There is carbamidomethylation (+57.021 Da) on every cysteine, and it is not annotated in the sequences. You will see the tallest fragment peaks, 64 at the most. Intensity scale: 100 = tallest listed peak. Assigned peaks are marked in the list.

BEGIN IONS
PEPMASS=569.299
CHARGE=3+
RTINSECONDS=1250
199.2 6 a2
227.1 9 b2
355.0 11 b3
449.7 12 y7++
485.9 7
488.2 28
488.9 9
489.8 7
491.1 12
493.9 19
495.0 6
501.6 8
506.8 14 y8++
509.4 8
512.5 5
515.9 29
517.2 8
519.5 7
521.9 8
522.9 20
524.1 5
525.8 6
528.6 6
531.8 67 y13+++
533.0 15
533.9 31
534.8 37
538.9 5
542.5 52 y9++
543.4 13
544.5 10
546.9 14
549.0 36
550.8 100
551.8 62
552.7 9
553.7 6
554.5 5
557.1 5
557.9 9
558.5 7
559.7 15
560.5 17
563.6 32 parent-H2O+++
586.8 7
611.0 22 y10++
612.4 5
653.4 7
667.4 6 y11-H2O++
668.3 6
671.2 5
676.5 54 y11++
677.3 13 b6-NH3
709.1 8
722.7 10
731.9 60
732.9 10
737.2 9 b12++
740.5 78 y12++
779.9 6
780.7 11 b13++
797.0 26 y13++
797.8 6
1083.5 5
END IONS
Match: ILQMHANHREEISK [confident, 99%]
Modifications: none | Bonds covered: 9 of 13

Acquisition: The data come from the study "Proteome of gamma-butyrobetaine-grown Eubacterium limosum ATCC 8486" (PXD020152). Species: Eubacterium limosum. Recorded for this sample: strain: ATCC 8486; genome: CP019962.1; material: cells; treatment: gamma-butyrobetaine as growth substrate; dose: 50 mM; medium: defined anaerobic low salt medium. Proteins were digested with trypsin. Instrument | Orbitrap Fusion. Fragments were measured at unit resolution, so match them within 0.5 m/z.